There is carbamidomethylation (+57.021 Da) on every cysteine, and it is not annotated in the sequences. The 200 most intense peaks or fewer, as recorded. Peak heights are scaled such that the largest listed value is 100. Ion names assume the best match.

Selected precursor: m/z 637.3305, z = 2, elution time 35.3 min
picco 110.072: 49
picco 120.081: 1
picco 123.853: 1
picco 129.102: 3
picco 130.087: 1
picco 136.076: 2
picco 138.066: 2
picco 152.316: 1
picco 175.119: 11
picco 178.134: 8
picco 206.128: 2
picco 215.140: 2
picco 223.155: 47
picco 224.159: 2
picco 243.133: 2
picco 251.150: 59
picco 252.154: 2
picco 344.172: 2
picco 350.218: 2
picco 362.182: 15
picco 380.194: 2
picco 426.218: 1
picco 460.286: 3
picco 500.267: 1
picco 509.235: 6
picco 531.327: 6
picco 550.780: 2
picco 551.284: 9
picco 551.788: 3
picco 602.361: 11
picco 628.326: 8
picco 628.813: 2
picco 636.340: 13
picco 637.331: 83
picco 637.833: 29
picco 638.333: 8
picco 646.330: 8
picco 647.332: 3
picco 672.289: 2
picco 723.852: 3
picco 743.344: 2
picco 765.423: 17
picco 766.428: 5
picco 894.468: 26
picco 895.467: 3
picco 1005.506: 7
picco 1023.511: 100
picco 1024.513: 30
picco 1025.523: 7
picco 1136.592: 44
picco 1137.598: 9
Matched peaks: 175.119: y1, 460.286: y4, 531.327: y5, 602.361: y6, 765.423: y7, 894.468: y8, 1023.511: y9, 1136.592: y10, 251.150: b2, 380.194: b3, 509.235: b4, 672.289: b5, 743.344: b6, 1005.506: y9-H2O, 362.182: b3-H2O, 223.155: a2, 628.326: prec-H2O^2+, 628.813: prec-NH3^2+, 637.331: prec^2+, 215.140: TL internal, 243.133: LE internal, 110.072: immonium H, 136.076: immonium Y, 224.159: a2 isotope, 252.154: b2 isotope, 637.833: prec^2+ isotope, 638.333: prec^2+ 2nd isotope, 766.428: y7 isotope, 895.467: y8 isotope, 1024.513: y9 isotope, 1025.523: y9 2nd isotope, 1137.598: y10 isotope
Top hit: HLEEYAATLAR
Estimated confidence: 0.99
Lower-ranked matches: nothing close
Chemical formula: C56H88N16O18; Theoretical neutral mass: 1272.6463 Da; Precursor mass error: +0.2 ppm; From protein: Cadherin EGF LAG seven-pass G-type receptor 3 (CELSR3, Q9NYQ7); Location: 2297-2307; Neutral mass: 1272.646 Da; Residues the ladder does not order: T8-A10

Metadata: Sample: Homo sapiens. Digestion enzyme: trypsin. Fragmentation type: HCD.